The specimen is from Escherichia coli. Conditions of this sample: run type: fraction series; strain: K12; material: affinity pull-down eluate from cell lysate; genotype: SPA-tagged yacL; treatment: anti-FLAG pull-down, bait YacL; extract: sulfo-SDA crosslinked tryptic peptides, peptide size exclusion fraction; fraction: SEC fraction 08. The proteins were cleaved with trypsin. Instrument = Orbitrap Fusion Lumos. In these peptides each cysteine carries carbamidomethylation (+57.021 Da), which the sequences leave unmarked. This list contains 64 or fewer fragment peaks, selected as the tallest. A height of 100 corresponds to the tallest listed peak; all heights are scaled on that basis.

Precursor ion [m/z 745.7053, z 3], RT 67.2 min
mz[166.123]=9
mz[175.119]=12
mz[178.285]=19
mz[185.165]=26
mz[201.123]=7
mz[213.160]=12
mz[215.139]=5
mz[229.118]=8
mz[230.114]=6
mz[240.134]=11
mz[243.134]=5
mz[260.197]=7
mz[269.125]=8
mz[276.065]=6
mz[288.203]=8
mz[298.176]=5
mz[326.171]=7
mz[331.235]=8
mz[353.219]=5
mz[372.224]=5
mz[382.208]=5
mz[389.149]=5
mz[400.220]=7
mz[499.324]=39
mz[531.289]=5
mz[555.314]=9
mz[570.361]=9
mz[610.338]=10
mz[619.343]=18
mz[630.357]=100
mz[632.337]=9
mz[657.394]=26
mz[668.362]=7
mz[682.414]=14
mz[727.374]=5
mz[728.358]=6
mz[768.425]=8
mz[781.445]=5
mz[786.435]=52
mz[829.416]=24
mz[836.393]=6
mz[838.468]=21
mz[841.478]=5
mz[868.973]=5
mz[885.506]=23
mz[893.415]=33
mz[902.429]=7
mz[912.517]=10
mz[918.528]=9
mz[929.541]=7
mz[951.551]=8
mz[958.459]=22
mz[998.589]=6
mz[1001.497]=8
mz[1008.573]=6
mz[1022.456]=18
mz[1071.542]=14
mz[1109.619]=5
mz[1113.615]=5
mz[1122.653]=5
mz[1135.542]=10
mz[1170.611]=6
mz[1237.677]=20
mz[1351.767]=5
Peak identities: y1+ 175.119, y4+ 531.289, y5+ 632.337, y7+ 836.393, y8+ 893.415, y9+ 1022.456, y10+ 1135.542, b2+ 213.160, b7+ 902.429, b8+ 1001.497, y3-NH3+ 400.220, y8-CH4SO+ 829.416, y9-CH4SO+ 958.459, y10-CH4SO+ 1071.542, y11-CH4SO+ 1170.611, a2+ 185.165
Candidates, best first:
* VLYFESYVVIEGGM(ox)TNLER: 0.99
Calculated monoisotopic mass: 2234.0929 Da
Precursor error: +0.5 ppm
Backbone bonds with an ion: 10 of 18
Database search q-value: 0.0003
Source protein: DNA-directed RNA polymerase subunit beta' (rpoC, P0A8T8)
Neutral mass: 2234.094 Da
Order taken from the database: V1-L2, Y3-Y7, G13-M14, N16-E18